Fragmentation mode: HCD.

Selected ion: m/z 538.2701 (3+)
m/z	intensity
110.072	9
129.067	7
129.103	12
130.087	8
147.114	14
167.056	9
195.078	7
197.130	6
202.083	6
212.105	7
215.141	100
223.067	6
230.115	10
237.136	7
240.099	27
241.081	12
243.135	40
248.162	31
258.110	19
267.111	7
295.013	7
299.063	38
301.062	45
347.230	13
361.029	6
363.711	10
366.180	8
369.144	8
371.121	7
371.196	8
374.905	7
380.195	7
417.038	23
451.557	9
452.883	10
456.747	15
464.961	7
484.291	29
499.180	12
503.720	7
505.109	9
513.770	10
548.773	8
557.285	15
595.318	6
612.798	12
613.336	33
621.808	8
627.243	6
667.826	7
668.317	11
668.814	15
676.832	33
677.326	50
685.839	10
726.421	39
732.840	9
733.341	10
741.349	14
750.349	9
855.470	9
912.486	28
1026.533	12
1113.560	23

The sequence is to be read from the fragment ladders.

Taking the precursor at m/z 538.2701 with its charge of 3+, we get a neutral mass of 1611.788 Da.

y series, C-terminal residue first, counted from water plus a proton (19.018):
y1 147.114: +128.096 = K
y2 248.162: +101.048 = T
y3 347.230: +99.068 = V
y4 484.291: +137.061 = H
y5 613.336: +129.045 = E
y6 726.421: +113.085 = L/I
y7 855.470: +129.049 = E
y8 912.486: +57.016 = G
y9 1026.533: +114.047 = N
y10 1113.560: +87.027 = S
End of the y ladder to MH+: 499.24 = a gap of unknown composition

Take a proton (1.007) as the start and read the b series from the N-terminus:
b2 243.135: +242.128 = a gap that fits E + L/I, or K + N (order open)
b3 371.196: +128.061 = Q

Given the precursor mass, the b ion at 371.196 and the y ion at 1113.560 break bonds that are 129.05 apart: E

The steps fix <gap 242.128>QESNGELEHVTK, where a mass stands for residues that they leave open. L = Leu or Ile.

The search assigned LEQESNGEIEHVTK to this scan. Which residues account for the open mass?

- LE: calculated 242.127, observed 242.128
The peptide's calculated mass is 1611.774 Da.

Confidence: high
Peak assignments: 110.07 -> imm. H; 129.10 -> y1-H2O; 130.09 -> y1-NH3; 147.11 -> y1; 202.08 -> internal-SN; 215.14 -> a2; 230.12 -> internal-EQ-CO; 237.14 -> internal-HV; 240.10 -> internal-EQ-H2O; 243.14 -> b2; 248.16 -> y2; 258.11 -> internal-EQ; 267.11 -> internal-EH; 347.23 -> y3; 363.71 -> y6(2+); 366.18 -> internal-EHV; 371.20 -> b3; 380.20 -> internal-IEH; 456.75 -> y8(2+); 484.29 -> y4; 513.77 -> y9(2+); 548.77 -> y10-NH3(2+); 557.29 -> y10(2+); 595.32 -> y5-H2O; 612.80 -> y11-H2O(2+); 613.34 -> y5; 621.81 -> y11(2+); 676.83 -> y12-H2O(2+); 677.33 -> y12-NH3(2+); 685.84 -> y12(2+); 726.42 -> y6; 741.35 -> y13-H2O(2+); 750.35 -> y13(2+); 855.47 -> y7; 912.49 -> y8; 1026.53 -> y9; 1113.56 -> y10